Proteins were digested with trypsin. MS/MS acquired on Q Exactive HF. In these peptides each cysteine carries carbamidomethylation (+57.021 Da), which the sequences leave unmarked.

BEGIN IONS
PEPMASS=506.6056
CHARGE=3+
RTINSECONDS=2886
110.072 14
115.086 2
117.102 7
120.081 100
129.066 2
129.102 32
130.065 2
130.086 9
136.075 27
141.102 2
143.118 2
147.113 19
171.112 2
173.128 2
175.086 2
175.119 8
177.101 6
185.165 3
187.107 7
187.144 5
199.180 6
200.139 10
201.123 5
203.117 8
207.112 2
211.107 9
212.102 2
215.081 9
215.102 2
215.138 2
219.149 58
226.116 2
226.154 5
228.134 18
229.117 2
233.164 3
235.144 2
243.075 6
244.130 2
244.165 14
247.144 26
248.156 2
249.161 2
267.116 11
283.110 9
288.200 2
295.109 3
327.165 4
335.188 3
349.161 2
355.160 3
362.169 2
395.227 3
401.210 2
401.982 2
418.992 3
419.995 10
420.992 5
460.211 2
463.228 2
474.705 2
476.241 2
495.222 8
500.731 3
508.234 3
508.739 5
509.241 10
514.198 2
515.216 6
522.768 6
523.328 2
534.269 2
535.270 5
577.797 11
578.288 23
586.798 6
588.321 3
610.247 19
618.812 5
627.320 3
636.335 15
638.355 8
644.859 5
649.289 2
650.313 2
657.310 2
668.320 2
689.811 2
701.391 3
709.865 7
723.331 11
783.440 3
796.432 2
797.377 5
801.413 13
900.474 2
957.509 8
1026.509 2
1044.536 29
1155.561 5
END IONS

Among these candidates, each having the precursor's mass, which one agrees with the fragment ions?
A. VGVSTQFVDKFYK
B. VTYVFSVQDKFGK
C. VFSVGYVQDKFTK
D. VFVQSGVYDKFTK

The answer is D, VFVQSGVYDKFTK. In terms of matched b and y ions, the counts are 2 for A, 4 for B, 8 for C and 15 for D.

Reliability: 99%
Peaks accounted for:
immonium F 120.081
y1-H2O 129.102
y1-NH3 130.086
immonium Y 136.075
y1 147.113
int. VQ-CO 200.139
a2 219.149
int. VQ 228.134
int. DK 244.130
b2 247.144
y2 248.156
y3 395.227
y6(2+) 401.210
y9(2+) 522.768
y4 523.328
y10-H2O(2+) 577.797
y10-NH3(2+) 578.288
y10(2+) 586.798
b11-NH3(2+) 627.320
y11(2+) 636.335
y5 638.355
y12(2+) 709.865
y6 801.413
y7 900.474
y8 957.509
y9-H2O 1026.509
y9 1044.536
y10-NH3 1155.561